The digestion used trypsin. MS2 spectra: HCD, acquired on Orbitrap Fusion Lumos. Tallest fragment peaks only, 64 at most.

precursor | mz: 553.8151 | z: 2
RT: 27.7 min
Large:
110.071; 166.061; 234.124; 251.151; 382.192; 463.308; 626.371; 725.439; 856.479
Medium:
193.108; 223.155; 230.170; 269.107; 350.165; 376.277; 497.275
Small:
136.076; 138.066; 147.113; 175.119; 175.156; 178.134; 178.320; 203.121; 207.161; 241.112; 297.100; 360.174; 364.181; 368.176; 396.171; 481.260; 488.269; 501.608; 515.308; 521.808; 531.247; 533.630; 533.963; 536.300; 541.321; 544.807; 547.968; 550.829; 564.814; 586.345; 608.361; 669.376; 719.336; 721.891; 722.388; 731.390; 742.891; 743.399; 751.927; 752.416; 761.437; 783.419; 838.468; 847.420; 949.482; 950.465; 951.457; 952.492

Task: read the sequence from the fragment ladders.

The precursor at m/z 553.8151, charge 2+, has a neutral mass of 1105.616 Da.

y fragments, read from the C-terminus, starting with one water and one proton (19.018):
y1 376.277: +357.259 = K(+229.16)
y2 463.308: +87.031 = S
y3 626.371: +163.063 = Y
y4 725.439: +99.068 = V
y5 856.479: +131.040 = M
Beyond the last y ion, up to the whole peptide (MH+): 250.14 = a gap that may be H + L/I (this step gives no order)

b fragments, read from the N-terminus, starting with one proton (1.007):
b2 251.151: +250.144 = a gap that may be H + L/I (this step gives no order)
b3 382.192: +131.041 = M
b4 481.260: +99.068 = V
Going from the last b ion to the whole peptide (MH+ minus water): 607.35 = residues not identified by this step

The steps fix [gap 250.144]MVYSK[+229.1629], where a mass stands for residues that they leave open.

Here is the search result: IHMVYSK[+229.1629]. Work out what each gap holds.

250.144 = IH (calculated 250.143)
Calculated mass 1105.616 Da; observed 1105.616 Da.

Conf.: 0.99
Assigned peaks:
* 110.071 = imm(H)
* 136.076 = imm(Y)
* 223.155 = a2
* 230.170 = whole tag
* 241.112 = int(HM-28)
* 251.151 = b2
* 269.107 = int(HM)
* 364.181 = b3-18
* 368.176 = int(HMV)
* 376.277 = y1
* 382.192 = b3
* 463.308 = y2
* 481.260 = b4
* 488.269 = y6-18(2+)
* 497.275 = y6(2+)
* 544.807 = precursor-18(2+)
* 608.361 = y3-18
* 626.371 = y3
* 725.439 = y4
* 838.468 = y5-18
* 856.479 = y5